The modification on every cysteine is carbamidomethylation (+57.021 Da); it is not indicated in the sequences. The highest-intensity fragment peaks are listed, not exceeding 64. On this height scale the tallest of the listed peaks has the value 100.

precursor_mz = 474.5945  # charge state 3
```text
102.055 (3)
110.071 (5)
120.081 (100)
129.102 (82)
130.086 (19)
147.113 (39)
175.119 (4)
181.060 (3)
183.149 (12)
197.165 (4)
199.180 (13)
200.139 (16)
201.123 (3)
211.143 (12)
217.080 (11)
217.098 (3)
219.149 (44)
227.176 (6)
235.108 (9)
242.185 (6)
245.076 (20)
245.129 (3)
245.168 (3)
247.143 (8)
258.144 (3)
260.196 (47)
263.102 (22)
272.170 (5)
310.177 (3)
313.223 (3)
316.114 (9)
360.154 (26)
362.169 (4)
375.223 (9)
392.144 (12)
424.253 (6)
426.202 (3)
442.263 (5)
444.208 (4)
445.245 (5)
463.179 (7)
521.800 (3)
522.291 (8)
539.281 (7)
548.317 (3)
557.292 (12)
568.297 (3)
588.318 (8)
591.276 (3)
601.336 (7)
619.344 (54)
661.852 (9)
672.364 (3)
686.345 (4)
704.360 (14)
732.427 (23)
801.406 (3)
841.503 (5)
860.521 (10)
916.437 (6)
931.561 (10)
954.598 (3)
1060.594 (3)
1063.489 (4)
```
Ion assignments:
y1	147.113
y2	260.196
y3	375.223
y4	522.291
y5	619.344
y5(2+)	310.177
y6	732.427
y7	860.521
y8	931.561
y9	1060.594
y10(2+)	588.318
y11(2+)	661.852
b2	247.143
b3	362.169
y1-H2O	129.102
y1-NH3	130.086
y2-H2O	242.185
y5-H2O	601.336
y9-H2O(2+)	521.800
a2	219.149
int. LP-CO	183.149
int. AK	200.139
int. LP	211.143
int. DE-CO	217.080
int. FD-CO	235.108
int. DE	245.076
int. PF	245.129
int. FD	263.102
int. AKL	313.223
int. DEA	316.114
int. PFD	360.154
int. FDE	392.144
int. EAKL	442.263
int. DEAK	444.208
int. FDEA	463.179
Imm-E	102.055
Imm-F	120.081
Putative IDs: {"VFDEAKLPFDLK": "99%"}
Elemental formula: C68H104N14O19; Precursor mass error: +1.0 ppm; Cleavages seen: 11 of 11; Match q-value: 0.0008; Protein: Malonyl CoA-acyl carrier protein transacylase (fabD, E6MHX1); Location: 31-42

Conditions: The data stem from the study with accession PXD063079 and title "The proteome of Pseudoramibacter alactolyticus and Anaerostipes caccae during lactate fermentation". Species in the dataset: Anaerostipes caccae and Pseudoramibacter alactolyticus. The sample: material: cells; time: mid-exponential phase. Enzyme: trypsin. How were the spectra acquired? On Q Exactive, using HCD.